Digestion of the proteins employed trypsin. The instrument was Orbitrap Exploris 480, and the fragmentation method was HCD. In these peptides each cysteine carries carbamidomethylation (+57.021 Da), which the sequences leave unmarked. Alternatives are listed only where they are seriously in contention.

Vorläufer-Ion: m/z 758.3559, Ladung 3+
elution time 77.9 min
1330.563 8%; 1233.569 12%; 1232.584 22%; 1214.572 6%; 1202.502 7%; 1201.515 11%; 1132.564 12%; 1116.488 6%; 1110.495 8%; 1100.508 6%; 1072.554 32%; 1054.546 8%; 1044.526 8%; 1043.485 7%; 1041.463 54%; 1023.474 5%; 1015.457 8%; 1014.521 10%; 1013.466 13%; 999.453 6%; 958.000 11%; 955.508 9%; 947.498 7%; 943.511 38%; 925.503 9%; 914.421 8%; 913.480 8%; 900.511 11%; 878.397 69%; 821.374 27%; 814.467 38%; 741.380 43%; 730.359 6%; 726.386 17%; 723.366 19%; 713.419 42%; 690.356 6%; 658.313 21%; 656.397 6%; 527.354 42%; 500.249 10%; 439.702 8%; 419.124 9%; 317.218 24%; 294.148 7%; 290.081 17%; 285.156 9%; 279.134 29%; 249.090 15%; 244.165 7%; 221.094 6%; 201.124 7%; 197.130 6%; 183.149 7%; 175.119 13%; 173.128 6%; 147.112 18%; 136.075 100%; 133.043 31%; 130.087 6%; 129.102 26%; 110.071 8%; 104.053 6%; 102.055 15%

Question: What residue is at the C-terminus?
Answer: That is lysine (K).

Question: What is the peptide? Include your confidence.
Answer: RIDDGTYGYCEETGEPIGLK (confident, 99%)

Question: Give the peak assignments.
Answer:
102.055: immonium E
129.102: y_1-H2O
130.087: y_1-NH3
133.043: immonium C(cam)
136.075: immonium Y
147.112: y_1
279.134: b_5++
290.081: internal CE
317.218: y_3
419.124: internal CEE
439.702: b_8++
500.249: b_4
527.354: y_5
656.397: y_6
658.313: b_6
713.419: y_7
814.467: y_8
821.374: b_7
878.397: b_8
925.503: y_9-H2O
943.511: y_9
1013.466: a_9
1041.463: b_9
1054.546: y_10-H2O
1072.554: y_10
1214.572: y_11-H2O
1232.584: y_11